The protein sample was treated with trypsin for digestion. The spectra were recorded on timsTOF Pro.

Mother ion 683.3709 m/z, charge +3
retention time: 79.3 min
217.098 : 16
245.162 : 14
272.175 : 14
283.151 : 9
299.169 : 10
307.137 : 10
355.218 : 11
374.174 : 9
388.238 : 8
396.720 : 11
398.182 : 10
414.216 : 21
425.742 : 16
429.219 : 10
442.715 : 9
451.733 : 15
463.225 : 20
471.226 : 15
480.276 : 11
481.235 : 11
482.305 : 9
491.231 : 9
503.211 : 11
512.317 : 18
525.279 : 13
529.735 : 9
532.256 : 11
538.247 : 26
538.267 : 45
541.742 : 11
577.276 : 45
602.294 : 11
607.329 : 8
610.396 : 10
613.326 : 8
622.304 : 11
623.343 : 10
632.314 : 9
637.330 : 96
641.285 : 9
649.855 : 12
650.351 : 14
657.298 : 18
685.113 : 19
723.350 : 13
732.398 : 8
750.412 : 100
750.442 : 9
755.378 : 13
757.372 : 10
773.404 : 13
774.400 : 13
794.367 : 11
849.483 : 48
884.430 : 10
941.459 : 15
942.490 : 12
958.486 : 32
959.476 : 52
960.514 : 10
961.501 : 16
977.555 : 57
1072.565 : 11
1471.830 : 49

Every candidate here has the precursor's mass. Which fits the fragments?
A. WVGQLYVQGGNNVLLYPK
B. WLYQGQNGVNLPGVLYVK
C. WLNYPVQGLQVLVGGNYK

It is C, WLNYPVQGLQVLVGGNYK. Matched b and y fragment ions: 1 for A, 2 for B and 11 for C.

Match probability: 0.99
Annotation: a2+ 272.175 | internal QGL 299.169 | b3+ 414.216 | y4+ 481.235 | y5+ 538.267 | b4+ 577.276 | y6+ 637.330 | b5-NH3+ 657.298 | y7+ 750.412 | b6-H2O+ 755.378 | b6+ 773.404 | y8+ 849.483 | b7-NH3+ 884.430 | b8-NH3+ 941.459 | b8+ 958.486 | y9-NH3+ 960.514 | y9+ 977.555 | y14+ 1471.830